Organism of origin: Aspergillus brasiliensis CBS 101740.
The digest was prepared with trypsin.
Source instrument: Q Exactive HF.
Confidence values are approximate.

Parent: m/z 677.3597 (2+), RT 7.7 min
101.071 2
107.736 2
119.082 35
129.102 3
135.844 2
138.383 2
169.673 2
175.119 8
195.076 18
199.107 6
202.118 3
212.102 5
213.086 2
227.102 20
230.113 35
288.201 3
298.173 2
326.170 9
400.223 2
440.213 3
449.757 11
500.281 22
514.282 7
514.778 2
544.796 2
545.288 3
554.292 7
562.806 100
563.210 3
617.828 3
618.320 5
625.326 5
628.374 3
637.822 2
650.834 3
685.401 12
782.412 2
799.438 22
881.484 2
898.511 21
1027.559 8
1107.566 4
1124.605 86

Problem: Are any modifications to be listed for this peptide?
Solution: No modifications to list.

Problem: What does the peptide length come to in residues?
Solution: A total of 12 residues.

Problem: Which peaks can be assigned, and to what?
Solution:
  175.119 y1
  500.281 y4
  628.374 y5
  685.401 y6
  799.438 y7
  400.223 y7^2
  898.511 y8
  449.757 y8^2
  1027.559 y9
  514.282 y9^2
  1124.605 y10
  562.806 y10^2
  230.113 b2
  782.412 y7-NH3
  881.484 y8-NH3
  1107.566 y10-NH3
  554.292 y10-NH3^2
  617.828 y11-H2O^2
  618.320 y11-NH3^2
  212.102 b2-H2O
  213.086 b2-NH3
  202.118 a2
  199.107 int PE-CO
  227.102 int PE
  326.170 int PEV
  440.213 int PEVN
  625.326 int PEVNGK
  101.071 imm. Q

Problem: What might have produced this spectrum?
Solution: TQPEVNGKPVER
Assignment confidence: 99%

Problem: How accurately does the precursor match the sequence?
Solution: We calculate m/z 677.3597, so the error is 0.0 ppm.